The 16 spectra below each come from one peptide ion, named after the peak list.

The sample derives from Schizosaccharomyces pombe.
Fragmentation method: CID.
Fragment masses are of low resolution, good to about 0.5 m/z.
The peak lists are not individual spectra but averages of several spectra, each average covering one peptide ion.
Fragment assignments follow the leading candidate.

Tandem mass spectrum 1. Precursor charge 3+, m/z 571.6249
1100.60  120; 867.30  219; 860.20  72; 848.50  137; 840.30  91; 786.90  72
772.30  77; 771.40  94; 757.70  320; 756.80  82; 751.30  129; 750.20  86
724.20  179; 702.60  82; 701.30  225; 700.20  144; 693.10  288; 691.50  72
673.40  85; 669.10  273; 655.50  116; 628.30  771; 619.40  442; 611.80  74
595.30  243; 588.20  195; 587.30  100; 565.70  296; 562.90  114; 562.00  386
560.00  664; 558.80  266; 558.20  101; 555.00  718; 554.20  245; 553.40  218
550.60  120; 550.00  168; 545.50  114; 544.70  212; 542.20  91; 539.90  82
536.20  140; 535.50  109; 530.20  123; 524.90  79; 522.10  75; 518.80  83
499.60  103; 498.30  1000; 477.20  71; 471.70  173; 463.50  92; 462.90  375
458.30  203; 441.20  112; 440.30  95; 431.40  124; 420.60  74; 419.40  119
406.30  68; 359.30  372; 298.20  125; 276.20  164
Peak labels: 359.30 y3 +PSR | 595.30 y5 +HV | 298.20 y5²⁺ | 724.20 y6 +E | 462.90 y8²⁺ +SL | 498.30 y9²⁺ +A | 555.00 y10²⁺ +I | 693.10 y12²⁺ +EF | 757.70 y13²⁺ +E | 560.00 b10²⁺ | 587.30 b5-H2O | 588.20 b5-NH3 | 701.30 b6-NH3 | 771.40 b7-H2O | 419.40 y7²⁺ or y11³⁺ | 440.30 y4-H2O or b4-H2O | 441.20 b4-NH3 or y4-NH3 | 458.30 y4 or b4 | 619.40 b11-H2O²⁺ or y11-H2O²⁺ | 628.30 b11²⁺ or y11²⁺ | 565.70 p-H2O³⁺
ID: QAEEFIASLEHVPSR
Match confidence: 0.99
Intensity explained: 56%

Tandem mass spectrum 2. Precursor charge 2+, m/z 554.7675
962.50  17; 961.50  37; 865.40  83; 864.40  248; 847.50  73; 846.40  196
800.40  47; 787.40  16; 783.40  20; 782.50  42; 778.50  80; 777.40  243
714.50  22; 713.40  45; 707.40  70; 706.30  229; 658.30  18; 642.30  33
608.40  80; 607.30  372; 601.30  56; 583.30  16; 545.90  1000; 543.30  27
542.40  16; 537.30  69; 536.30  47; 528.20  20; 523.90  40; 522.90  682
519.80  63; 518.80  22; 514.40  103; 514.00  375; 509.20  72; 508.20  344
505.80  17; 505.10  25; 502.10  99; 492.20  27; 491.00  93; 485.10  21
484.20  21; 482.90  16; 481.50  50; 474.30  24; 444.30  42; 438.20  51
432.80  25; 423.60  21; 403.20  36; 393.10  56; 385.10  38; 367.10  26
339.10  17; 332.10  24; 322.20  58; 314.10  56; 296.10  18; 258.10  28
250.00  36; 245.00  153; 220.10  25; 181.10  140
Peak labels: 322.20 y2 +M[Oxidation]R | 508.20 y3 +W | 607.30 y4 +V | 706.30 y5 +V | 777.40 y6 +A | 864.40 y7 +S | 432.80 y7²⁺ | 961.50 y8 +P | 245.00 b2 +M[Oxidation]P | 332.10 b3 +S | 403.20 b4 +A | 502.10 b5 +V | 601.30 b6 +V | 787.40 b7 +W | 846.40 y7-H2O | 314.10 b3-H2O | 385.10 b4-H2O | 484.20 b5-H2O | 583.30 b6-H2O | 545.90 p-H2O²⁺ | 509.20 y3 M+1 | 608.40 y4 M+1 | 707.40 y5 M+1 | 778.50 y6 M+1 | 847.50 y7-H2O M+1 | 865.40 y7 M+1 | 962.50 y8 M+1
ID: M[Oxidation]PSAVVWM[Oxidation]R
Match confidence: 0.99
Intensity explained: 61%

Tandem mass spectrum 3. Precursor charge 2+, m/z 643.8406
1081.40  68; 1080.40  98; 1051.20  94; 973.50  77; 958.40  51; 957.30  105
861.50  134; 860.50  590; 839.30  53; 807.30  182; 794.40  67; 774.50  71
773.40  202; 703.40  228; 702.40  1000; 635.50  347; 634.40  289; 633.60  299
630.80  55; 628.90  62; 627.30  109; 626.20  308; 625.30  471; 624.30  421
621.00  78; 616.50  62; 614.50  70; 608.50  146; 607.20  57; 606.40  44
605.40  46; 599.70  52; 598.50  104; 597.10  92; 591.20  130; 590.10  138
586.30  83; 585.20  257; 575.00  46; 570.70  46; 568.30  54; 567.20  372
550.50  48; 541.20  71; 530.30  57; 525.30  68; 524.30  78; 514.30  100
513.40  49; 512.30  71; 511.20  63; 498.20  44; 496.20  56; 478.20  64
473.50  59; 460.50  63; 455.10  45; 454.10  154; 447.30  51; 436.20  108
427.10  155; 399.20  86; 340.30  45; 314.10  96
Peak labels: 605.40 y5 | 702.40 y6 +P | 773.40 y7 +A | 860.50 y8 +S | 973.50 y9 +I | 314.10 b3 +SPE | 427.10 b4 +I | 514.30 b5 +S | 585.20 b6 +A | 496.20 b5-H2O | 567.20 b6-H2O | 399.20 a4 | 568.30 b6-H2O M+1 | 586.30 b6 M+1 | 703.40 y6 M+1 | 774.50 y7 M+1 | 861.50 y8 M+1
ID: SPEISAPPGLYR
Match confidence: 0.90
Intensity explained: 41%

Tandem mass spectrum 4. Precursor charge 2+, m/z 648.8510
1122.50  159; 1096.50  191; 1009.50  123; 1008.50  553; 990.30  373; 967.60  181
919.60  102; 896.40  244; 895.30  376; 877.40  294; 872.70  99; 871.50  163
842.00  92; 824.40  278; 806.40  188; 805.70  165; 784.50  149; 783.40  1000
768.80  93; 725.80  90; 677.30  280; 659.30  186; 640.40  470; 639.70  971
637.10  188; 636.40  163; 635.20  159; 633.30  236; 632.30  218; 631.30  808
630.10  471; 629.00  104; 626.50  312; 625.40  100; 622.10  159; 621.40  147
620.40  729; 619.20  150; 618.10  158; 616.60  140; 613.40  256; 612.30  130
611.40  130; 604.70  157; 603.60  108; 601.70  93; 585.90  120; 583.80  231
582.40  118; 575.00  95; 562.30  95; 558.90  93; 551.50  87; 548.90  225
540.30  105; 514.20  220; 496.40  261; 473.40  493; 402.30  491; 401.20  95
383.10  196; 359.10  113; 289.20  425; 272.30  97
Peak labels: 289.20 y2 +NR | 402.30 y3 +L | 473.40 y4 +A | 620.40 y5 +F | 783.40 y6 +Y | 967.60 y8 +AL | 1096.50 y9 +E | 548.90 y9²⁺ | 401.20 b4 | 514.20 b5 +L | 677.30 b6 +Y | 824.40 b7 +F | 895.30 b8 +A | 1008.50 b9 +L | 1122.50 b10 +N | 383.10 b4-H2O | 659.30 b6-H2O | 806.40 b7-H2O | 877.40 b8-H2O | 639.70 p-H2O²⁺ | 621.40 y5 M+1 | 784.50 y6 M+1 | 1009.50 b9 M+1
ID: SIEALYFALNR
Match confidence: 0.99
Intensity explained: 51%

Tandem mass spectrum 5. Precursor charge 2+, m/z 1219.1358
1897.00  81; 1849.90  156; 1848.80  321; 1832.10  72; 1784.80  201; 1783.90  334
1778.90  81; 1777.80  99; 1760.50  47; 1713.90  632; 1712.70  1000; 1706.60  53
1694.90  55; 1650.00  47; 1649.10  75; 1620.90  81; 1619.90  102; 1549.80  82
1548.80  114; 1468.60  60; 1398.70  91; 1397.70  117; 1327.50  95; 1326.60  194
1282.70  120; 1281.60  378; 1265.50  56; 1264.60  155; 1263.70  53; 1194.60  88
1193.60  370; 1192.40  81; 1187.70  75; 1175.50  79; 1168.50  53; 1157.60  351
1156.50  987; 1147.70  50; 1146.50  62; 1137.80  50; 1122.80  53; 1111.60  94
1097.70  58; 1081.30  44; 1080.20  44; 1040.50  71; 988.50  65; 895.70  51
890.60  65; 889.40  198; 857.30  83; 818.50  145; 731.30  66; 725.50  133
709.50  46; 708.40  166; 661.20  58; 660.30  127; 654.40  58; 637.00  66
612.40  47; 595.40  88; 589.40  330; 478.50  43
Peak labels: 589.40 y5 | 660.30 y6 +A | 731.30 y7 +A | 818.50 y8 +S | 889.40 y9 +A | 988.50 y10 +V | 1156.50 y12 +PA | 1326.60 y14 +VA | 1397.70 y15 +A | 1468.60 y16 +A | 1712.70 y18 +PM[Oxidation] | 857.30 y18²⁺ | 1783.90 y19 +A | 1897.00 y20 +I | 654.40 b6 | 725.50 b7 +A | 1040.50 b10 +PM[Oxidation]A | 1111.60 b11 +A | 1281.60 b13 +VA | 1548.80 b16 +PAV | 1619.90 b17 +A | 1777.80 b19 +SA | 1848.80 b20 +A | 1694.90 y18-H2O | 708.40 b7-NH3 | 1193.60 b12-NH3 | 1263.70 b13-H2O | 1264.60 b13-NH3 | 1832.10 b20-NH3 | 661.20 y6 M+1 | 709.50 b7-NH3 M+1 | 890.60 y9 M+1 | 1157.60 y12 M+1 | 1194.60 b12-NH3 M+1 | 1265.50 b13-NH3 M+1 | 1282.70 b13 M+1 | 1327.50 y14 M+1 | 1398.70 y15 M+1 | 1549.80 b16 M+1 | 1620.90 b17 M+1 | 1778.90 b19 M+1 | 1784.80 y19 M+1 | 1849.90 b20 M+1
ID: LNIAEIAPM[Oxidation]AAVAPAVASAAPSEEK
Match confidence: 0.99
Intensity explained: 81%

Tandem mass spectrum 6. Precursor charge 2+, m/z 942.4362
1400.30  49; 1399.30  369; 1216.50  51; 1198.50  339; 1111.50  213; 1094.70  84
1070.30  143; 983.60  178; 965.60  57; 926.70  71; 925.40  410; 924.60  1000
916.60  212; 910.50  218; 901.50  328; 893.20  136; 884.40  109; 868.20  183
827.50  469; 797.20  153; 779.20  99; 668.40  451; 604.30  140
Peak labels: 668.40 y6 | 797.20 y7 +E | 868.20 y8 +A | 983.60 y9 +D | 1111.50 y10 +Q | 1198.50 y11 +S | 1399.30 y13 +SN | 901.50 b9 | 1216.50 b12 +DAE | 965.60 y9-H2O | 827.50 y16-H2O²⁺ | 884.40 b9-NH3 | 1070.30 b11-NH3 | 779.20 y15²⁺ or y7-H2O | 1400.30 y13 M+1
ID: LVNGTSNSQDAESSM[Oxidation]LSK
Match confidence: 0.90
Intensity explained: 58%

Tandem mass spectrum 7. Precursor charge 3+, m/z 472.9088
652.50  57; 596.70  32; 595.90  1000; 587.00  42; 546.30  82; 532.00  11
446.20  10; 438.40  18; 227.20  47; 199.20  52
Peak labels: 546.30 y9²⁺ | 595.90 y10²⁺ +V | 652.50 y11²⁺ +I | 227.20 b2 +II | 587.00 y10-H2O²⁺ | 199.20 a2
ID: IIVTDNQDHSFK
Match confidence: 0.90
Intensity explained: 95%

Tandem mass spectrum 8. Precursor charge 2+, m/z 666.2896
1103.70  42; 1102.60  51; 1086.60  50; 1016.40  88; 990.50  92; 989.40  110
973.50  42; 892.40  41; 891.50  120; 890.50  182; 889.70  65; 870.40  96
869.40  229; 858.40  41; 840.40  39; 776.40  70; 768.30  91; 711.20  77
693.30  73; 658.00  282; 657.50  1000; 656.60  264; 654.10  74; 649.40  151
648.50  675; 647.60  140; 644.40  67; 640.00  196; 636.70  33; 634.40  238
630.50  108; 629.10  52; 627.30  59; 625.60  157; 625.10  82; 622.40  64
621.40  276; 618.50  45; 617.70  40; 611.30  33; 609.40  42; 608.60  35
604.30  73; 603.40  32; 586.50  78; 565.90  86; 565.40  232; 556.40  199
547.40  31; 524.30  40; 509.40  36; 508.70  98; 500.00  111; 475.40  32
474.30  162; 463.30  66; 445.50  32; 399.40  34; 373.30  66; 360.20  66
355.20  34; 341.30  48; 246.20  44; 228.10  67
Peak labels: 246.20 y2 +AR | 360.20 y3 +N | 474.30 y4 +N | 621.40 y5 +F | 768.30 y6 +M[Oxidation] | 869.40 y7 +T | 1016.40 y8 +M[Oxidation] | 508.70 y8²⁺ | 565.40 y9²⁺ +L | 463.30 b4 | 711.20 b6 +TM[Oxidation] | 858.40 b7 +F | 1086.60 b9 +NN | 228.10 y2-H2O | 604.30 y5-NH3 | 556.40 y9-H2O²⁺ | 693.30 b6-H2O | 840.40 b7-H2O | 657.50 p-H2O²⁺ | 475.40 y4 M+1 | 622.40 y5 M+1 | 870.40 y7 M+1
ID: SDLM[Oxidation]TM[Oxidation]FNNAR
Match confidence: 0.99
Intensity explained: 43%

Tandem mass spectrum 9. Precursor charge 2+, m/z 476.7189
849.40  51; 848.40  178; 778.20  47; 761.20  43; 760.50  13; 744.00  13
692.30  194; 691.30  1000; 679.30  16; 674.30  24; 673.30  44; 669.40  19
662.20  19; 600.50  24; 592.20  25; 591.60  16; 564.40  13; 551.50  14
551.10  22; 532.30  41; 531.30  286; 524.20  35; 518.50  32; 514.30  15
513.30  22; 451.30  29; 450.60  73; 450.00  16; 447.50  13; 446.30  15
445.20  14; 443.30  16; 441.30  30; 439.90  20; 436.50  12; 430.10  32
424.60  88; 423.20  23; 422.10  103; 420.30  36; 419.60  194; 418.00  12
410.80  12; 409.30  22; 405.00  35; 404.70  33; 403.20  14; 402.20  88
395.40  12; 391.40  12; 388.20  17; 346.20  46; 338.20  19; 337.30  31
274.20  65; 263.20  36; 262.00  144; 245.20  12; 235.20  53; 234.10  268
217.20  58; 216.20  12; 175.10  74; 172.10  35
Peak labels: 175.10 y1 +R | 274.20 y2 +V | 402.20 y3 +Q | 531.30 y4 +E | 691.30 y5 +C[Carbamidomethyl] | 346.20 y5²⁺ | 419.60 y6²⁺ +F | 262.00 b2 +NF | 422.10 b3 +C[Carbamidomethyl] | 551.10 b4 +E | 778.20 b6 +QV | 513.30 y4-H2O | 673.30 y5-H2O | 405.00 b3-NH3 | 761.20 b6-NH3 | 234.10 a2 | 403.20 y3 M+1 | 423.20 b3 M+1 | 532.30 y4 M+1 | 692.30 y5 M+1
ID: NFC[Carbamidomethyl]EQVR
Match confidence: 0.99
Intensity explained: 68%

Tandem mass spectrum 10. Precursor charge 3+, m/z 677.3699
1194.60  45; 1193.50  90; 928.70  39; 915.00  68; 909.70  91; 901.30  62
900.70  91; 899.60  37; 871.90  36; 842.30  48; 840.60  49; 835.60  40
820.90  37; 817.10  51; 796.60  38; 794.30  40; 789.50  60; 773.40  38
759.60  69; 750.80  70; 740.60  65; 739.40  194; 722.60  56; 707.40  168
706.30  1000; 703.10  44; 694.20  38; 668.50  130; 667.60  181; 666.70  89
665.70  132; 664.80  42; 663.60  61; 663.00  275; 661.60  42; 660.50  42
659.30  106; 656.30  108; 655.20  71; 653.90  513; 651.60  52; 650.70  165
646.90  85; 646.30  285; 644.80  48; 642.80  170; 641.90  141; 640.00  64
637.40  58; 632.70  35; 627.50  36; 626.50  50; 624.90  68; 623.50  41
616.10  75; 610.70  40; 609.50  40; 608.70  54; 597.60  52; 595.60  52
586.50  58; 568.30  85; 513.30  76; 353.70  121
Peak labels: 706.30 y6 | 353.70 y6²⁺ | 646.30 y13²⁺ | 759.60 y15²⁺ +LI | 909.70 y18²⁺ +SNV | 513.30 b5 | 626.50 b6 +L | 739.40 b7 +I | 840.60 b8 +T | 663.00 b14²⁺ | 900.70 y18-H2O²⁺ | 653.90 b14-H2O²⁺ | 707.40 y6 M+1 | 740.60 b7 M+1
ID: LVSNVLITGGLGSLPGM[Oxidation]ETR
Match confidence: 0.90
Intensity explained: 48%

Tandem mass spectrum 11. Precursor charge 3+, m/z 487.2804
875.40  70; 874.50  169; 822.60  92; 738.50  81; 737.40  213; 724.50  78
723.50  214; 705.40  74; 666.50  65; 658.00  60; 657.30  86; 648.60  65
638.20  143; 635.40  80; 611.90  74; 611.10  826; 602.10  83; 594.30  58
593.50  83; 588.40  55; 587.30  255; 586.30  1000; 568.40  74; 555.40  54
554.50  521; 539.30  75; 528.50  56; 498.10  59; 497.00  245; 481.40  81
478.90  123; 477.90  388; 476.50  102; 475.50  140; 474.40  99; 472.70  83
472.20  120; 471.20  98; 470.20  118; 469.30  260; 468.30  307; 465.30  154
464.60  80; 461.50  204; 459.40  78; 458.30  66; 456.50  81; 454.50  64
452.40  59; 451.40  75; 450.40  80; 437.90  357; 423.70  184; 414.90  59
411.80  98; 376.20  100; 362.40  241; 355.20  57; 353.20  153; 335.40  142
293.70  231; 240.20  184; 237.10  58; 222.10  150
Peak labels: 376.20 y3 +TQK | 586.30 y5 +PI | 293.70 y5²⁺ | 723.50 y6 +H | 822.60 y7 +V | 411.80 y7²⁺ | 461.50 y8²⁺ +V | 497.00 y9²⁺ +A | 554.50 y10²⁺ +D | 611.10 y11²⁺ +L | 240.20 b2 +Q[Gln->pyro-Glu]K | 353.20 b3 +L | 468.30 b4 +D | 539.30 b5 +A | 638.20 b6 +V | 737.40 b7 +V | 874.50 b8 +H | 437.90 b8²⁺ | 593.50 b11²⁺ +PIT | 657.30 b12²⁺ +Q | 568.40 y5-H2O | 705.40 y6-H2O | 222.10 b2-H2O | 362.40 y6²⁺ or b10³⁺ | 481.40 p-H2O³⁺ | 587.30 y5 M+1 | 724.50 y6 M+1 | 738.50 b7 M+1 | 875.40 b8 M+1
ID: Q[Gln->pyro-Glu]KLDAVVHPITQK
Match confidence: 0.99
Intensity explained: 65%

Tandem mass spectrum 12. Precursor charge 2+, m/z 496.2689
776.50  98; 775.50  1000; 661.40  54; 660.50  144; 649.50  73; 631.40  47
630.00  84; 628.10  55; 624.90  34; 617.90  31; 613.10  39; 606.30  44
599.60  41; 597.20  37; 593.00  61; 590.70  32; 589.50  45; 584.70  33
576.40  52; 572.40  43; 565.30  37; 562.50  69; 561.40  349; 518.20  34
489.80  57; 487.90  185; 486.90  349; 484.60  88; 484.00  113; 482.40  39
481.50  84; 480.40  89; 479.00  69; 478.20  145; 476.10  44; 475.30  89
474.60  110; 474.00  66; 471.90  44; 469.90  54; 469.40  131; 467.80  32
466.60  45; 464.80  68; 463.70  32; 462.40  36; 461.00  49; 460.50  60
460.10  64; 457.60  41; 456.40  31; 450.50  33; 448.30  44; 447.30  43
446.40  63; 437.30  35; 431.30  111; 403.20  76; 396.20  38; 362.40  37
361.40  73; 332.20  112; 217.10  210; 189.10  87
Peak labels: 361.40 y3 +TLK | 474.60 y4 +I | 561.40 y5 +S | 660.50 y6 +V | 775.50 y7 +D | 217.10 b2 +SE | 332.20 b3 +D | 431.30 b4 +V | 518.20 b5 +S | 631.40 b6 +I | 456.40 y4-H2O | 189.10 a2 | 486.90 p-H2O²⁺ | 562.50 y5 M+1 | 661.40 y6 M+1 | 776.50 y7 M+1
ID: SEDVSITLK
Match confidence: 0.99
Intensity explained: 50%

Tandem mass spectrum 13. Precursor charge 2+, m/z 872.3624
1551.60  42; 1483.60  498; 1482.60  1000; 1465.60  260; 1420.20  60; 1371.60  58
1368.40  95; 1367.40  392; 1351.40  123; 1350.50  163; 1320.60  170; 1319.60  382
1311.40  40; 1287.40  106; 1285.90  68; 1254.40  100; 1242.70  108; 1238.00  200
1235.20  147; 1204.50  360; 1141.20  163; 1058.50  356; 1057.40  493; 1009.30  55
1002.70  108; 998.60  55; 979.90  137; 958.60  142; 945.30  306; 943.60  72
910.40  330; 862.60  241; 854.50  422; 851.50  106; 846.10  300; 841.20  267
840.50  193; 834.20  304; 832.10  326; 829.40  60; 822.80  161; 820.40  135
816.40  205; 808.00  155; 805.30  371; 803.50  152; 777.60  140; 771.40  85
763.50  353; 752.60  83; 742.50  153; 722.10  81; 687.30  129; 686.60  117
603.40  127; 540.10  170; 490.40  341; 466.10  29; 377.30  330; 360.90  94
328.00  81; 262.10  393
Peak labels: 377.30 y3 +DSR | 490.40 y4 +L | 603.40 y5 +L | 763.50 y6 +C[Carbamidomethyl] | 910.40 y7 +M[Oxidation] | 1057.40 y8 +F | 1204.50 y9 +F | 1319.60 y10 +D | 1482.60 y11 +Y | 540.10 b4 | 687.30 b5 +F | 834.20 b6 +F | 1141.20 b8 +M[Oxidation]C[Carbamidomethyl] | 1254.40 b9 +L | 1367.40 b10 +L | 816.40 b6-H2O | 1350.50 b10-NH3 | 1551.60 b12-H2O | 262.10 y2 or b2 | 1465.60 b11-NH3 or y11-NH3 | 1058.50 y8 M+1 | 1320.60 y10 M+1 | 1351.40 b10-NH3 M+1 | 1368.40 b10 M+1 | 1483.60 y11 M+1
ID: NM[Oxidation]YDFFM[Oxidation]C[Carbamidomethyl]LLDSR
Match confidence: 0.99
Intensity explained: 57%

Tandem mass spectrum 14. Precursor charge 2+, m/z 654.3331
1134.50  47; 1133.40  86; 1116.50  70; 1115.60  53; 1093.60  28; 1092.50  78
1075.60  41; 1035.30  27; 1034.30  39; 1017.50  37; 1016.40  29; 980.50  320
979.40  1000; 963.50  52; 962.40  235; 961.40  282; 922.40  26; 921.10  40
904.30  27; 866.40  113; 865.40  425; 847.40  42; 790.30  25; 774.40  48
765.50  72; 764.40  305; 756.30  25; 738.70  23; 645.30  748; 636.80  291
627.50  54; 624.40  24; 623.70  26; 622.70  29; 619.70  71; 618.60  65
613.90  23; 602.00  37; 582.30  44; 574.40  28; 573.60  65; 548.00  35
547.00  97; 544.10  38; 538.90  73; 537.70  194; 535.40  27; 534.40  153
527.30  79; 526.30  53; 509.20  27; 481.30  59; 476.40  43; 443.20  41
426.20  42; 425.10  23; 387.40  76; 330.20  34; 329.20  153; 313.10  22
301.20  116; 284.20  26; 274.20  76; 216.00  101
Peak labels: 274.20 y2 +VR | 387.40 y3 +L | 534.40 y4 +F | 764.40 y6 +DD | 865.40 y7 +T | 979.40 y8 +N | 1092.50 y9 +I | 547.00 y9²⁺ | 216.00 b3 +SGA | 329.20 b4 +I | 443.20 b5 +N | 774.40 b8 +TDD | 1133.40 b11 +FLV | 847.40 y7-H2O | 961.40 y8-H2O | 1075.60 y9-NH3 | 537.70 y9-H2O²⁺ | 425.10 b5-H2O | 426.20 b5-NH3 | 526.30 b6-H2O | 527.30 b6-NH3 | 756.30 b8-H2O | 904.30 b9-NH3 | 1016.40 b10-H2O | 1017.50 b10-NH3 | 1115.60 b11-H2O | 1116.50 b11-NH3 | 301.20 a4 | 645.30 p-H2O²⁺ | 535.40 y4 M+1 | 765.50 y6 M+1 | 866.40 y7 M+1 | 980.50 y8 M+1 | 1093.60 y9 M+1 | 1134.50 b11 M+1
ID: SGAINTDDFLVR
Match confidence: 0.99
Intensity explained: 76%

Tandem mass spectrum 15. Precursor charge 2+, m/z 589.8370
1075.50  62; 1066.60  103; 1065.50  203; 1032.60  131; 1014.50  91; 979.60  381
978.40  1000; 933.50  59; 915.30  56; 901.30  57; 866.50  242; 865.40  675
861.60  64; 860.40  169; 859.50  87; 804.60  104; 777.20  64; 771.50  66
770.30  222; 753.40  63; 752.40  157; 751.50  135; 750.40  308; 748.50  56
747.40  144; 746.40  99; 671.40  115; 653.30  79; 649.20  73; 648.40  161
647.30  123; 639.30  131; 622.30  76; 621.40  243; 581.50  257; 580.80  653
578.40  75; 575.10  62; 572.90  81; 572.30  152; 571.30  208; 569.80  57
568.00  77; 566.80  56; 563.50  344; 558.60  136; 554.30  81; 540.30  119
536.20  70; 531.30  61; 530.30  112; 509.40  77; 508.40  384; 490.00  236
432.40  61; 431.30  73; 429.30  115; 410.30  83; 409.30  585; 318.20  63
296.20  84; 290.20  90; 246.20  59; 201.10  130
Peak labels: 246.20 y2 +VK | 409.30 y3 +Y | 508.40 y4 +V | 621.40 y5 +I | 750.40 y6 +E | 865.40 y7 +D | 978.40 y8 +L | 490.00 y8²⁺ | 1065.50 y9 +S | 201.10 b2 +LS | 429.30 b4 +LD | 671.40 b6 +EI | 770.30 b7 +V | 933.50 b8 +Y | 1032.60 b9 +V | 296.20 b3-H2O | 540.30 b5-H2O | 653.30 b6-H2O | 752.40 b7-H2O | 1014.50 b9-H2O | 530.30 a5 | 580.80 p-H2O²⁺ | 410.30 y3 M+1 | 509.40 y4 M+1 | 622.30 y5 M+1 | 751.50 y6 M+1 | 753.40 b7-H2O M+1 | 866.50 y7 M+1 | 979.60 y8 M+1 | 1066.60 y9 M+1
ID: LSLDEIVYVK
Match confidence: 0.99
Intensity explained: 66%

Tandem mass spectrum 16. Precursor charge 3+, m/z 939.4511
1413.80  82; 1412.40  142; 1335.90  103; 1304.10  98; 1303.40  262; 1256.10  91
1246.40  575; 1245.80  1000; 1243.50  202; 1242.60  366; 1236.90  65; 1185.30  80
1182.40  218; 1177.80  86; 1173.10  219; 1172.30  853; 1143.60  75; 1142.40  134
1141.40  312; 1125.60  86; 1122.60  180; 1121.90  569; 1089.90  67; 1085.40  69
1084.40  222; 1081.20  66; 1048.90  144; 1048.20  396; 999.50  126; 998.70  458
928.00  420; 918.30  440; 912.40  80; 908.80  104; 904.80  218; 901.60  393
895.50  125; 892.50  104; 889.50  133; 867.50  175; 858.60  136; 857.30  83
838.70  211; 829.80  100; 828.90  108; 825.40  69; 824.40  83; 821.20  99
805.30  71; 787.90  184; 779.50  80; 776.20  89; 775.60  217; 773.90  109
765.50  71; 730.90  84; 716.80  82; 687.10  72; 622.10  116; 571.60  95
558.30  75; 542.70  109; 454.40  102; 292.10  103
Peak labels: 824.40 y7 | 1084.40 y9 +PY | 1141.40 y10 +G | 1242.60 y11 +T | 1412.40 y13 +GI | 775.60 y14²⁺ +H | 867.50 y16²⁺ +AL | 998.70 y18²⁺ +FD | 1048.20 y19²⁺ +V | 1121.90 y20²⁺ +F | 1172.30 y21²⁺ +T | 1245.80 y22²⁺ +F | 1303.40 y23²⁺ +D | 901.60 y24³⁺ +P | 821.20 b7 | 787.90 b14²⁺ | 838.70 b15²⁺ +T | 1089.90 b20²⁺ | 1125.60 b21²⁺ +A | 1182.40 b22²⁺ +L | 1256.10 b23²⁺ +F | 1335.90 b24²⁺ +C[Carbamidomethyl] | 558.30 b5-NH3 | 1085.40 y9 M+1 | 1142.40 y10 M+1 | 1243.50 y11 M+1
ID: NPDFTFVFDALHGITGPYGEALFC[Carbamidomethyl]K
Match confidence: 0.99
Intensity explained: 58%